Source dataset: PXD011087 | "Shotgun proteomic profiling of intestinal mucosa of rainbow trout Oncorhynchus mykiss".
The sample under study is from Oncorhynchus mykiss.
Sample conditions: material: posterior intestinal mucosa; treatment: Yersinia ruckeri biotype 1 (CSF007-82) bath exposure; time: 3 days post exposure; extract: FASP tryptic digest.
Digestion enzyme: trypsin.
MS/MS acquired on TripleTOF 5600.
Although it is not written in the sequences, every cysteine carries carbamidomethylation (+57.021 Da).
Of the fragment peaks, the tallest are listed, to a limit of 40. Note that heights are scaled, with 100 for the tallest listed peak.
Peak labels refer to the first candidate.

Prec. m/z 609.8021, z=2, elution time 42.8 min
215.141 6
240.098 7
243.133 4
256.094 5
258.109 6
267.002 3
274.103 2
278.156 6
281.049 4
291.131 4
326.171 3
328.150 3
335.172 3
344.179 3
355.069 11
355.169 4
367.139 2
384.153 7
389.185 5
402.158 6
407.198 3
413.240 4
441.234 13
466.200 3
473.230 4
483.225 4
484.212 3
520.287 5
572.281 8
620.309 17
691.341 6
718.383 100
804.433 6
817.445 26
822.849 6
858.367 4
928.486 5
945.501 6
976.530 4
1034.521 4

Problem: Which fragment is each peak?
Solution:
m/z 278.156: y2+
m/z 407.198: y3+
m/z 520.287: y4+
m/z 718.383: y6+
m/z 817.445: y7+
m/z 945.501: y8+
m/z 274.103: b3+
m/z 402.158: b4+
m/z 389.185: y3-H2O+
m/z 928.486: y8-NH3+
m/z 572.281: y10-H2O++
m/z 256.094: b3-H2O+
m/z 384.153: b4-H2O+
m/z 483.225: b5-H2O+
m/z 484.212: b5-NH3+
m/z 215.141: int TL
m/z 240.098: int EQ-H2O
m/z 243.133: int LE
m/z 258.109: int EQ
m/z 441.234: int PTLE

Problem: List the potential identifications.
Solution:
1) GSEQVPTLEMK: secure

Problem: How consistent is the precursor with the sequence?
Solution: Referenced to the computed m/z of 609.8054, the error is -5.4 ppm.

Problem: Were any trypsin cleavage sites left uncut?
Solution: Missed sites: 0.

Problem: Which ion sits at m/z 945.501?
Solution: It is y8+ at m/z 945.501: the last 8 residues (QVPTLEMK), charge 1+.